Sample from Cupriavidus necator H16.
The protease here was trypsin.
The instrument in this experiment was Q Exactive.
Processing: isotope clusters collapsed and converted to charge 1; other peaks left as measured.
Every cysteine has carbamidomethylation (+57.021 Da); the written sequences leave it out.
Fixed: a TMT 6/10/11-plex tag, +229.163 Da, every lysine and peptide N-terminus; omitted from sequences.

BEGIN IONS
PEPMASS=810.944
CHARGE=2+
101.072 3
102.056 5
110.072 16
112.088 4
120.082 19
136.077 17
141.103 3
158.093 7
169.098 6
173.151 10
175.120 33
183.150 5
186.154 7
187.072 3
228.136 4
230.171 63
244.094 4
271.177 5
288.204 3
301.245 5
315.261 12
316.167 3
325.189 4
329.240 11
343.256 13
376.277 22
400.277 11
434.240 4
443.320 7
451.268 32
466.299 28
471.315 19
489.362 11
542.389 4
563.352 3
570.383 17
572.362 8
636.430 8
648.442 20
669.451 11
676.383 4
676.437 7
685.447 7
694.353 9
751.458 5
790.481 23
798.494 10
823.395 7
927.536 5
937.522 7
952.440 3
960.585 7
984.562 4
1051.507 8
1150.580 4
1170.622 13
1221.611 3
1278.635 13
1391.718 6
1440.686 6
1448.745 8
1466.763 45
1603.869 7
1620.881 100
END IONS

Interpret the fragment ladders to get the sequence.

With m/z 810.944 and charge 2+, the precursor has a neutral mass of 1619.873 Da.

y series, read from the C-terminus, beginning at water plus a proton (19.018):
y1 175.120: +156.102 = R
y2 288.204: +113.084 = L/I
y3 451.268: +163.064 = Y
y? 694.353: +243.085 = a gap that could be D + Q, or E + N, or G + W
y? 823.395: +129.042 = E
y? 952.440: +129.045 = E
y? 1051.507: +99.067 = V
y? 1150.580: +99.073 = V
y? 1221.611: +71.031 = A
y? 1278.635: +57.024 = G
Spacing between the final y ion and MH+: 342.25 = L/I with the terminal +229.16

The b series goes from the N-terminus, and its starting value is a proton (1.007):
b1 343.256: +342.249 = L/I with the terminal +229.16
b2 400.277: +57.021 = G
b3 471.315: +71.038 = A
b4 570.383: +99.068 = V
b5 669.451: +99.068 = V
b6 798.494: +129.043 = E
b7 927.536: +129.042 = E
b8 984.562: +57.026 = G
b? 1170.622: +186.060 = a gap that could be W, or A + D, or E + G
The whole peptide (MH+ - H2O) lies 432.25 above the last b ion, matching a stretch of undetermined residues

These singly charged ions give only part of the sequence: LGAVVEEG(186.060 Da)YLR. L is written for L/I.

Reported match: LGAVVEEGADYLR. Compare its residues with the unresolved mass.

AD weighs 186.064, for the gap of 186.060.
The whole peptide comes to 1619.872 Da, against 1619.873 measured.

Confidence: very high
Fragment matches: 175.12 [y1], 288.20 [y2], 451.27 [y3], 694.35 [y6], 823.40 [y7], 952.44 [y8], 1051.51 [y9], 1150.58 [y10], 1221.61 [y11], 1278.64 [y12], 343.26 [b1], 400.28 [b2], 471.32 [b3], 570.38 [b4], 669.45 [b5], 798.49 [b6], 927.54 [b7], 984.56 [b8], 1170.62 [b10], 158.09 [y1-NH3], 271.18 [y2-NH3], 434.24 [y3-NH3], 315.26 [a1], 443.32 [a3], 542.39 [a4], 1620.88 [p], 228.14 [GAV internal], 244.09 [GAD internal], 102.06 [immonium E], 112.09 [immonium R-NH3], 136.08 [immonium Y], 230.17 [intact tag]